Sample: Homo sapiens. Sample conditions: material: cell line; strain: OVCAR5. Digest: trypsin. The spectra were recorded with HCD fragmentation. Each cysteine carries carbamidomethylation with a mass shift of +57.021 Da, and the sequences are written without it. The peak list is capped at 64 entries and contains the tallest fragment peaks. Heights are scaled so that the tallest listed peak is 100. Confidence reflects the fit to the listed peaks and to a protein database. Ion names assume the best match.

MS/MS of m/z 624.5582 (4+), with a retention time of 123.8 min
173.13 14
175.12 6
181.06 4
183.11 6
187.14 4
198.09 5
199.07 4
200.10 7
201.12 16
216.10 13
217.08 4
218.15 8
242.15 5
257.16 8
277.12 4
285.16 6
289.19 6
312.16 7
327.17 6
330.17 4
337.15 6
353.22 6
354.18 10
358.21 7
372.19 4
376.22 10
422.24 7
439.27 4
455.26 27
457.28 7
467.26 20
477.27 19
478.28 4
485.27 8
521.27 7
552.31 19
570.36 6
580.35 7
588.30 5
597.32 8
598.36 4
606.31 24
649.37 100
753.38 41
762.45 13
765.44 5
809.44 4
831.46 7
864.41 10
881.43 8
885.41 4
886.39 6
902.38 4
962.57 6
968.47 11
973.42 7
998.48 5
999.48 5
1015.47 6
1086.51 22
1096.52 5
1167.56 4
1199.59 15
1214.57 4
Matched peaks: 218.15 (y2 +AK), 289.19 (y3 +A), 376.22 (y4 +S), 477.27 (y5 +T), 606.31 (y6 +E), 753.38 (y7 +F), 881.43 (y8 +Q), 968.47 (y9 +S), 1096.52 (y11 +GA), 1167.56 (y12 +A), 201.12 (b2 +LS), 330.17 (b3 +E), 1015.47 (b9), 1086.51 (b10 +A), 1199.59 (b11 +L), 358.21 (y4-H2O), 588.30 (y6-H2O), 864.41 (y8-NH3), 183.11 (b2-H2O), 312.16 (b3-H2O), 173.13 (a2), 198.09 (int(GAS-H2O)), 200.10 (int(AGA)), 216.10 (int(GAS))
Peptide call: LSELDDRADALQAGASQFETSAAK isolated at M+1 (90%)
Mods: none; Theoretical neutral mass: 2493.1983 Da; Observed mass: 2494.204 Da (M+1 peak)
Likely interfering peptide: GGGLSLLPPPPGGK, 2+, precursor 623.86. Ions: 285.16 (b4), 372.19 (b5), 455.26 (y5), 485.27 (b6), 552.31 (y6), 598.36 (b7), 649.37 (y7), 762.45 (y8), 962.57 (y10)